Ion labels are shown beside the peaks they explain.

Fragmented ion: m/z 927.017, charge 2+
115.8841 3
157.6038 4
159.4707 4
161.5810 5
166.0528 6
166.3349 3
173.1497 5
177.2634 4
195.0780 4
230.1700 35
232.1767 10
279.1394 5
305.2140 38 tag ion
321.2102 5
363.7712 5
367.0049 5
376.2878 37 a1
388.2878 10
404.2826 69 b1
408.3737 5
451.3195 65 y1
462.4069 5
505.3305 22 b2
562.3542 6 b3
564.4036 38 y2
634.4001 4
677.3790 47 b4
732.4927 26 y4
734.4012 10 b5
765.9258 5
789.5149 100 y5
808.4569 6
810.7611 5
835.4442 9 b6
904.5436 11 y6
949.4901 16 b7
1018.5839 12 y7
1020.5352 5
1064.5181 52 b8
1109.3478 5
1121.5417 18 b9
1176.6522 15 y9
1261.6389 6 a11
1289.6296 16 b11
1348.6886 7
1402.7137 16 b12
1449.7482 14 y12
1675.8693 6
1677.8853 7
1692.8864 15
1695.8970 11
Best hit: [TMTpro]-VTGDGTNDGPALK[TMTpro]
Posterior probability: 0.99
Formula: C67[13C]14H135N17[15N]4O27
Intensity explained: 76%
Bond coverage: 11 of 12
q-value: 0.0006
Observed mass: 1852.019 Da
Peptide ends: one end was not made by the enzyme
Order not shown by the fragments: P10-A11

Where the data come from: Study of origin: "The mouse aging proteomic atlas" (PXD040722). Sample from Mus musculus. The sample: strain: C57BL/6J; genotype: wild type; mixed in run: ages 6, 15, 24 and 30 months. Digestion: trypsin. Which instrument? Orbitrap Fusion Lumos.